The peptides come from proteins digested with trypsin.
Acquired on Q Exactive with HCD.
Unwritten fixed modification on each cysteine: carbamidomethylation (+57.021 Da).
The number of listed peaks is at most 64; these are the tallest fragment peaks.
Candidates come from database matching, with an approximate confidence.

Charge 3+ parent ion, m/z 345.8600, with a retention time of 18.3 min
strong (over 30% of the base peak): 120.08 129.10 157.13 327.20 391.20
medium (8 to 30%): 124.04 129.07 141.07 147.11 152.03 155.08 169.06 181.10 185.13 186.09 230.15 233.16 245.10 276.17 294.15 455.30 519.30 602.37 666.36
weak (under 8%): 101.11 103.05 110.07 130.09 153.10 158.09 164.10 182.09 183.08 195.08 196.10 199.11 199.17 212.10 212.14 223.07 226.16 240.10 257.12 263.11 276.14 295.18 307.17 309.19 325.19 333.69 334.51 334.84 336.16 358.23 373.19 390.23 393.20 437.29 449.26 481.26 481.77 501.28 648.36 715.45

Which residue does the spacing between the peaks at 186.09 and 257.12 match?
Gap of 71.03 observed, consistent with residue mass 71.04 for alanine (A).

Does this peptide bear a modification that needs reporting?
Yes, list oxidation on M8.

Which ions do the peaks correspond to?
y1-H2O = 129.10 | y3 = 391.20 | imm F = 120.08 | y3-CH4SO = 327.20 | b2-NH3 = 169.06 | b2 = 186.09 | y5 = 666.36 | y4 = 519.30 | y1 = 147.11 | y2-CH4SO = 230.15 | y5-CH4SO = 602.37 | y2 = 294.15 | y4-CH4SO = 455.30 | y3-H2O = 373.19 | y1-NH3 = 130.09 | y5^2 = 333.69 | y6^2 = 390.23 | y3-CH4SO^2 = 164.10 | y2-H2O = 276.14 | b3 = 257.12 | y3^2 = 196.10 | y6-CH4SO^2 = 358.23 | imm K = 101.11 | b3-NH3 = 240.10 | y4-H2O = 501.28 | y6-CH4SO = 715.45 | a2 = 158.09 | y8-NH3^2 = 481.26

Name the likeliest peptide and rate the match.
GQALFKPM[+15.9949]K (confidence 99%)